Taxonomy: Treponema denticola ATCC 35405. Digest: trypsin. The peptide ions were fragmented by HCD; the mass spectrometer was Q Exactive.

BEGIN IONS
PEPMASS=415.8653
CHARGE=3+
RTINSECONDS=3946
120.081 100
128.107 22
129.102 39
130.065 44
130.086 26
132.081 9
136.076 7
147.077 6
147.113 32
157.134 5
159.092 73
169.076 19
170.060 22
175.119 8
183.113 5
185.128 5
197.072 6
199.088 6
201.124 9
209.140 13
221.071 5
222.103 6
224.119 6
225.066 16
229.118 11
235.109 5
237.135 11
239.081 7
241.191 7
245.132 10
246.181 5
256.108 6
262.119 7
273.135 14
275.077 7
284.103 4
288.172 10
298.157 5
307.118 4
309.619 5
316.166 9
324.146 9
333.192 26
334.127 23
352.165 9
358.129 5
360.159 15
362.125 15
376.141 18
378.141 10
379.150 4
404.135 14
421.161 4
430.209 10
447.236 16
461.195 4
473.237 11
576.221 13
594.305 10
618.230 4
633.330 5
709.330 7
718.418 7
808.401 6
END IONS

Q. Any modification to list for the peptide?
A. No, none to report.

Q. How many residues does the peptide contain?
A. 9 amino acid residues.

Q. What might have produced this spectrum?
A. NWHVDFNWK
Estimated confidence: 0.99
Competing matches: -

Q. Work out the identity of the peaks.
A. 147.113 y1, 333.192 y2, 447.236 y3, 224.119 y3(2+), 594.305 y4, 709.330 y5, 808.401 y6, 473.237 y7(2+), 129.102 y1-18, 130.086 y1-17, 316.166 y2-17, 430.209 y3-17, 284.103 b2-17, 421.161 b3-17, 273.135 a2, 209.140 internal-HV-28, 237.135 internal-HV, 262.119 internal-FN, 324.146 internal-WH, 352.165 internal-HVD, 120.081 imm F, 159.092 imm W

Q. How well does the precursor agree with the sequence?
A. Compared with the calculated m/z (415.8648), the error amounts to +1.1 ppm.

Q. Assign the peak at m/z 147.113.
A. m/z 147.113 = y1; the last residue (K), charge 1+.

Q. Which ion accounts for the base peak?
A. For m/z 120.081, the assignment is imm F: the immonium ion of phenylalanine.